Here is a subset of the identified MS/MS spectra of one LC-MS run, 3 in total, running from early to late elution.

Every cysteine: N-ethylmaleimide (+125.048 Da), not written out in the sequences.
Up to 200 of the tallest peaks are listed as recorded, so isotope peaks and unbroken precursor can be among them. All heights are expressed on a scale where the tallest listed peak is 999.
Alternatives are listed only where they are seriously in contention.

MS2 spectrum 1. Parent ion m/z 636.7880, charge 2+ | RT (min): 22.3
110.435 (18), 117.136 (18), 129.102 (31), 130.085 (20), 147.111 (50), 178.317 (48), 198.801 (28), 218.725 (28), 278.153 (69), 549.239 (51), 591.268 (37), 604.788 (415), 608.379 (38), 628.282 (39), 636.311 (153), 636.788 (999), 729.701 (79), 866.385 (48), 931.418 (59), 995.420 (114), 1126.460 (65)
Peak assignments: y1 147.11, y2 278.15, b4 549.24, b7 866.39, b8 995.42, b9 1126.46, y1-H2O 129.10, y1-NH3 130.09, b8-CH4SO 931.42, precursor-CH4SO²⁺ 604.79, precursor²⁺ 636.79
Matches: {"RYNDM(+15.99)VAEMK": 0.90}
Order taken from the database: R1-D4, M5-A7

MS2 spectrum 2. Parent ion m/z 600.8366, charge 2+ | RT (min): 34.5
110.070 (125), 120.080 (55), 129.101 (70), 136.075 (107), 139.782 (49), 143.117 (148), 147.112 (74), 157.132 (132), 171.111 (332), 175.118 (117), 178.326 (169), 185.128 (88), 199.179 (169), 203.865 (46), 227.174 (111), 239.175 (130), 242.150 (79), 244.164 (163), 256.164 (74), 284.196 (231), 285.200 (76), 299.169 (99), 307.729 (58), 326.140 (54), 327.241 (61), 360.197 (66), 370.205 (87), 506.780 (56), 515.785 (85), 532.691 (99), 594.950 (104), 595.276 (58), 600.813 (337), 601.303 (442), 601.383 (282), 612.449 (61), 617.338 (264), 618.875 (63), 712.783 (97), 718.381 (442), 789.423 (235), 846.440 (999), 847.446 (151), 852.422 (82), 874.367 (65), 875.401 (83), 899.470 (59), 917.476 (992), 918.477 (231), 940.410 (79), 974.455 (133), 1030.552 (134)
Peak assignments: y1 175.12, y3 360.20, y6 617.34, y7 718.38, y8 789.42, y9 846.44, y10 917.48, y11 1030.55, y11²⁺ 515.79, b2 171.11, b3 284.20, y10-H2O 899.47, y11-H2O²⁺ 506.78, a2 143.12, AI-CO internal 157.13, AI internal 185.13, IAG internal 242.15, AIA internal 256.16, b3 iso1 285.20, y9 iso1 847.45, y10 iso1 918.48
Matches: {"VAIAGATGTVGQR": 0.99}
Order taken from the database: V1-A2, G8-V10, G11-Q12

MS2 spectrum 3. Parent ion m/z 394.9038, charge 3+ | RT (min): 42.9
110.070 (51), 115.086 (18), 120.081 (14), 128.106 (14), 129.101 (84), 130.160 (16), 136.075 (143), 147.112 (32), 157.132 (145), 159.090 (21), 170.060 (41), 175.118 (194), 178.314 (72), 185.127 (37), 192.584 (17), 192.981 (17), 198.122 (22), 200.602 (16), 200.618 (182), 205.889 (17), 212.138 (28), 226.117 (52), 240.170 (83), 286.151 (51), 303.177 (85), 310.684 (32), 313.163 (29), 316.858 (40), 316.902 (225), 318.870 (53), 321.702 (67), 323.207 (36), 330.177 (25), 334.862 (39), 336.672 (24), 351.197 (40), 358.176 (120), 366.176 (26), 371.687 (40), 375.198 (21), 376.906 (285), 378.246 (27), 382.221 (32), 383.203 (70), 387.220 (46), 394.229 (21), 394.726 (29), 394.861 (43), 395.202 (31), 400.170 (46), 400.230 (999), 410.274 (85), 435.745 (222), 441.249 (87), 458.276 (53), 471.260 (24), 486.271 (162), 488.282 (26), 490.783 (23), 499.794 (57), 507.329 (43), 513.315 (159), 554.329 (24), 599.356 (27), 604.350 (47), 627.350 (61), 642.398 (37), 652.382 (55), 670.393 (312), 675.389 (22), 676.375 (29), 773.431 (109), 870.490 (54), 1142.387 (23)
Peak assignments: y1 175.12, y2 303.18, y3 400.23, y3²⁺ 200.62, y4 513.32, y5 676.38, y6 773.43, y6²⁺ 387.22, y7 870.49, y7²⁺ 435.75, y8²⁺ 499.79, b2 185.13, b4 410.27, b5 507.33, b6 670.39, y2-NH3 286.15, y3-H2O 382.22, y3-NH3 383.20, y5-NH3²⁺ 330.18, b6-H2O 652.38, a2 157.13, a6 642.40, PQ-CO internal 198.12, PQ internal 226.12, KPP internal 323.21, PPY internal 358.18, PPYL internal 471.26, KPPY internal 486.27, immonium Y 136.08
Matches: {"ALKPPYLPQR": 0.99}
Order taken from the database: A1-L2

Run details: Species listed for the study: Yarrowia lipolytica and Rhodotorula toruloides. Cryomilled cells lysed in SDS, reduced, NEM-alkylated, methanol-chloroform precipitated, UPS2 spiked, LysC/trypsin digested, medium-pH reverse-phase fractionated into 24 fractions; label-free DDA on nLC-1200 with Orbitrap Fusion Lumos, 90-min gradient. Conditions of this sample: strain: IFO0880; material: cells; method: label-free data-dependent acquisition, Orbitrap Fusion Lumos. Cleavage enzyme: trypsin. Fragmentation technique: HCD.